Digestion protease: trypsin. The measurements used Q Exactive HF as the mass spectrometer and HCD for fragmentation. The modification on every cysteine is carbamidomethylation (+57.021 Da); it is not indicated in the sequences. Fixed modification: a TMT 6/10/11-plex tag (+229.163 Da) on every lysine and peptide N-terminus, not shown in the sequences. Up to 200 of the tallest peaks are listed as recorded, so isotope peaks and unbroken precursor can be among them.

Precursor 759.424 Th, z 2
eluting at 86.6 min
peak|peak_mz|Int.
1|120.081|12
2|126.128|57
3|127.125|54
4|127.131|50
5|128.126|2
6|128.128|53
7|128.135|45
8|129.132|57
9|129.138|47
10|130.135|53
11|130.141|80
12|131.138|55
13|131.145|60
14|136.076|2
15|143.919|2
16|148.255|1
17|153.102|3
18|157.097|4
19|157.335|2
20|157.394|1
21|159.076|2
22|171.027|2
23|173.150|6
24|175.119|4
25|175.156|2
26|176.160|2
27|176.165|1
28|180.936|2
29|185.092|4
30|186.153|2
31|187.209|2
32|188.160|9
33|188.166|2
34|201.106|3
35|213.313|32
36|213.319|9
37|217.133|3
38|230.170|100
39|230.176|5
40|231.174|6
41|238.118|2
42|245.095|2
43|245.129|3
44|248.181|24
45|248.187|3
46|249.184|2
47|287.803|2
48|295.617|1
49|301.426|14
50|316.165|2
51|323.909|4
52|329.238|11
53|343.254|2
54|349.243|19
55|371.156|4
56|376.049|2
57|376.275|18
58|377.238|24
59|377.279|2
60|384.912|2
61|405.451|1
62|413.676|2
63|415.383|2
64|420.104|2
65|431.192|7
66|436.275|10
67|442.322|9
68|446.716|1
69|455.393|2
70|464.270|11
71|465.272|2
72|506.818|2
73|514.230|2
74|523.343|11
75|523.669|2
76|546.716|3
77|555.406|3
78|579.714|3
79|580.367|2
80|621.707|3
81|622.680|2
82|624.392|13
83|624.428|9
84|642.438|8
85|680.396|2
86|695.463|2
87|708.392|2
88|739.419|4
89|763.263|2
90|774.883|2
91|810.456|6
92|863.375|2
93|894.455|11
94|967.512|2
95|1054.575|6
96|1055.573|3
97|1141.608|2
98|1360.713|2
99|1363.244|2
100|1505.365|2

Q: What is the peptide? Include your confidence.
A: FSPFADTFK [confident, 99%]

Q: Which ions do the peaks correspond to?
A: imm F 120.081, reporter 126.128, reporter 127.125, reporter 127.131, reporter 128.126, reporter 128.128, reporter 128.135, reporter 129.132, reporter 129.138, reporter 130.135, reporter 130.141, reporter 131.138, reporter 131.145, whole tag 230.170, whole tag 13C 231.174, int. PFA 316.165, a_1 349.243, y_1 376.275, b_1 377.238, y_1 13C 377.279, int. PFAD 431.192, a_2 436.275, b_2 464.270, b_2 13C 465.272, y_2 523.343, y_3 624.392, a_4 680.396, b_4 708.392, y_4 739.419, y_5 810.456, b_6 894.455, y_7 1054.575, y_7 13C 1055.573, y_8 1141.608